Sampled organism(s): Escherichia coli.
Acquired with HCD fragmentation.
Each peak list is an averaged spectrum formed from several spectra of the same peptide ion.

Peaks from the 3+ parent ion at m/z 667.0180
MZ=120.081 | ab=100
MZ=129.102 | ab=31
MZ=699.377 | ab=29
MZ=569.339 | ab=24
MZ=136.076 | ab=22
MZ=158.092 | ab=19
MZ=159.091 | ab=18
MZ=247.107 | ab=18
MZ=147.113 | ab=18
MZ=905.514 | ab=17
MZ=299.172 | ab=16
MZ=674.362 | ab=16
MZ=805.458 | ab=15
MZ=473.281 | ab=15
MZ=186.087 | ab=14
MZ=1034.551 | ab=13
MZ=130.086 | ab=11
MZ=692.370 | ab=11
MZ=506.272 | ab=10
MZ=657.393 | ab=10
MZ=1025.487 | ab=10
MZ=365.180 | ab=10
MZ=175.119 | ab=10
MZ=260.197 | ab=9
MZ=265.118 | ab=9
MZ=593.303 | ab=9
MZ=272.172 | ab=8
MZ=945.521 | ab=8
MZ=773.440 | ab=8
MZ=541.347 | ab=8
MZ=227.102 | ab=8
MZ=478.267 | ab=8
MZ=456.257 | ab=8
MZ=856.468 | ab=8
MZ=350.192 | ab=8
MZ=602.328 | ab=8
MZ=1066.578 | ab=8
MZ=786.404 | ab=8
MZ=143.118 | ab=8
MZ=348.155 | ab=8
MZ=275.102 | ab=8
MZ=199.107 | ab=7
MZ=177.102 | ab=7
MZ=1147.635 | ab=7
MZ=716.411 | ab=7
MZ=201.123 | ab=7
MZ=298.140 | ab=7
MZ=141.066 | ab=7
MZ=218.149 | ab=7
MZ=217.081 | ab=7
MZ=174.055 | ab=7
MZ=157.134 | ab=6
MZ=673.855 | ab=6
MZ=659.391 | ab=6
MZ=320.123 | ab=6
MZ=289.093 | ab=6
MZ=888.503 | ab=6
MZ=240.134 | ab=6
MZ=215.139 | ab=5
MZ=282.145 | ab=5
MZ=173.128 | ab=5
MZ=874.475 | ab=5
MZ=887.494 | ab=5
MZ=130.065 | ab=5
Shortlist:
  (fo)-IGAVHSVIFGGFSPEAVAGR, probability 90%
  IGAVHS(fo)VIFGGFSPEAVAGR, probability 5%
The doubt is over which residue is modified.
Chemical formula: C91H139N25O26
Explained intensity: 40%
Backbone bonds with an ion: 10 of 19
Protein: Acetyl-coenzyme A synthetase (acs, P27550)
Protein positions: 155-174
Organism: Escherichia coli
Order not fixed by the main ion series: I1-G2, A3-H5, F9-F12, A16-G19
Peak labels (best match): imm(F) = 120.081, y1-17 = 158.092, y1 = 175.119, b2 = 199.107, internal PEA = 298.140, internal AVAG = 299.172, y7^2+ = 350.192, y5-17 = 456.257, y5 = 473.281, b5 = 506.272, b6 = 593.303, y6 = 602.328, b7-18 = 674.362, b7 = 692.370, y7 = 699.377, y8 = 786.404, b8 = 805.458